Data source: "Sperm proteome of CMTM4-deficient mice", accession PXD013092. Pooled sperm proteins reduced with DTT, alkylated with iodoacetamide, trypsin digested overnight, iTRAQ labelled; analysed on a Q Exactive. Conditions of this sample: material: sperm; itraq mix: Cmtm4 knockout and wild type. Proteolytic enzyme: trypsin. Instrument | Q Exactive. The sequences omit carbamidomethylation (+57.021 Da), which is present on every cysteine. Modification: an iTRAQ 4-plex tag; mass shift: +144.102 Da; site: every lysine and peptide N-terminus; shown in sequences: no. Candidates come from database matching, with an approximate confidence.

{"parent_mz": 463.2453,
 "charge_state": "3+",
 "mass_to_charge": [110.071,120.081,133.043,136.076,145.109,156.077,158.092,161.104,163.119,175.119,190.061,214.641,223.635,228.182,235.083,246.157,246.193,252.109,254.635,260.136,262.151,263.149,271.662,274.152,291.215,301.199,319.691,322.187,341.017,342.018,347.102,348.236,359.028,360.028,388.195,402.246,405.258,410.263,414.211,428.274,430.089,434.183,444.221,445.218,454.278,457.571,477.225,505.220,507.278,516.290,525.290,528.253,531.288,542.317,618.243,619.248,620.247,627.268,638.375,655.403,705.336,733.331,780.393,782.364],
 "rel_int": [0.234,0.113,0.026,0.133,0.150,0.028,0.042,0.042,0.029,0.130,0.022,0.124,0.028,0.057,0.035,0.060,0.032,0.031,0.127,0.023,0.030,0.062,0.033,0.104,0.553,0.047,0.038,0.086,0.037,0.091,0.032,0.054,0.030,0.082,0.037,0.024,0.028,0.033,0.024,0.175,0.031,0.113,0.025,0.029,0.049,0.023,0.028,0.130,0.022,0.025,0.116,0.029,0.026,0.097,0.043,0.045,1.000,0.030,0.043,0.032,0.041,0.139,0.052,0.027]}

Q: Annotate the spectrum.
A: 291.22 y1, 428.27 y2, 214.64 y2^2, 542.32 y3, 271.66 y3^2, 655.40 y4, 274.15 b1, 434.18 b2, 505.22 b3, 620.25 b4, 733.33 b5, 410.26 y2-18, 525.29 y3-17, 263.15 y3-17^2, 638.38 y4-17, 319.69 y4-17^2, 246.16 a1, 477.23 a3, 705.34 a5, 457.57 prec-17^3, 252.11 int(NH), 347.10 int(CAD), 110.07 imm(H), 133.04 imm(C(cam)), 145.11 intact tag

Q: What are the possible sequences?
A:
- ECADILNHK - 99%

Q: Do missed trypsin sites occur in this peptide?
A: It has none.